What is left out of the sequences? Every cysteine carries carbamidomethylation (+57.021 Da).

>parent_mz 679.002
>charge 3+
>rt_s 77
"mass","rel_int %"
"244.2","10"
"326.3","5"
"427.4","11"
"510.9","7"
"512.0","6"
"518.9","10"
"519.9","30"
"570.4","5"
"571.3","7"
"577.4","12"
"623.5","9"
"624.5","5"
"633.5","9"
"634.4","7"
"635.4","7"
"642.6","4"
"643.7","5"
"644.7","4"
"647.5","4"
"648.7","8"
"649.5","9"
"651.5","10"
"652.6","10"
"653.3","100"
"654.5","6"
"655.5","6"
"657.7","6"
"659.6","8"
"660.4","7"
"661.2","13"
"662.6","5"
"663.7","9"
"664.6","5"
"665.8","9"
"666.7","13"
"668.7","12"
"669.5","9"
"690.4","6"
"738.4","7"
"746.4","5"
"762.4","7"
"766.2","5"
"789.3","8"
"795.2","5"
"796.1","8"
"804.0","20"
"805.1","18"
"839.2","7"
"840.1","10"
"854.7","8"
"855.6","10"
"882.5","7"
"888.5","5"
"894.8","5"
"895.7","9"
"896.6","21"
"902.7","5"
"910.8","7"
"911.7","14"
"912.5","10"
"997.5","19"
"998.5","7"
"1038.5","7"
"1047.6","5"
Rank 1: LVITPVDGSDPYEEM(+31.99)IPK (favoured)
Annotated peaks: 244.2 y2, 326.3 b3, 427.4 b4, 519.9 y8^2, 577.4 y9^2, 623.5 b6, 649.5 y11^2, 738.4 b7, 840.1 b15^2, 855.6 y15^2, 882.5 b9, 896.6 b16^2, 997.5 b10, 998.5 b10 13C, 1038.5 y8

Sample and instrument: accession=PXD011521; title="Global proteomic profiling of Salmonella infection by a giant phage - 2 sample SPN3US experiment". The proteins underwent trypsin digestion. The instrument used was LTQ Orbitrap Velos. The fragment scans are low resolution (about ±0.5 m/z).